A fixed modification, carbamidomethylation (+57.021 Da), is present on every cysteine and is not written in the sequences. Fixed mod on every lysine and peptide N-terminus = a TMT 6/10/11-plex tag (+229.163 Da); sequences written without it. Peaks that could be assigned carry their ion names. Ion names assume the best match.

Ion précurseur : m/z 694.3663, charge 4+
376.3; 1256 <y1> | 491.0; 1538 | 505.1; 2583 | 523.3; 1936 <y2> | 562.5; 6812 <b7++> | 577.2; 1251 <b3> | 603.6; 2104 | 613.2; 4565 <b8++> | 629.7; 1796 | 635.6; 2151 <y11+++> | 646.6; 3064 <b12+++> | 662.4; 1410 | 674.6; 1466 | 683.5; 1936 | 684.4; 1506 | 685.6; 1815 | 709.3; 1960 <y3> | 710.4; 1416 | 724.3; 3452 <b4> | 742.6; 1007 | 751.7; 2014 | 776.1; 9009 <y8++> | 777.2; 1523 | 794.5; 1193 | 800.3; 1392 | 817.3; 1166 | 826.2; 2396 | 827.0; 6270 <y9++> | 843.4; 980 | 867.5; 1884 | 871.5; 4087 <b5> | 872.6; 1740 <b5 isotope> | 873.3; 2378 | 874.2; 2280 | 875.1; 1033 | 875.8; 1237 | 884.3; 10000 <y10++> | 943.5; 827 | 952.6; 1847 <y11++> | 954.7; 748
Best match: EAFFFHDTPKEEEWFK, 99%
Modified residues: only the fixed ones; Precursor error: +0.0 ppm; Explained intensity: 60%; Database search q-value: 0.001; Order not shown by the fragments: E1-F3, P9-E12

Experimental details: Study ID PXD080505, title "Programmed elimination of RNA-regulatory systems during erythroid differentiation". Species in the dataset: Homo sapiens and Mus musculus. Sample details: material: sorted blood reticulocytes; method: TMT multiplexed, SPS-MS3 with FAIMS; fraction: BPRP fraction 07. Enzyme: trypsin. Fragmentation technique: CID. Low-resolution MS/MS; allow 0.5 m/z on fragment masses.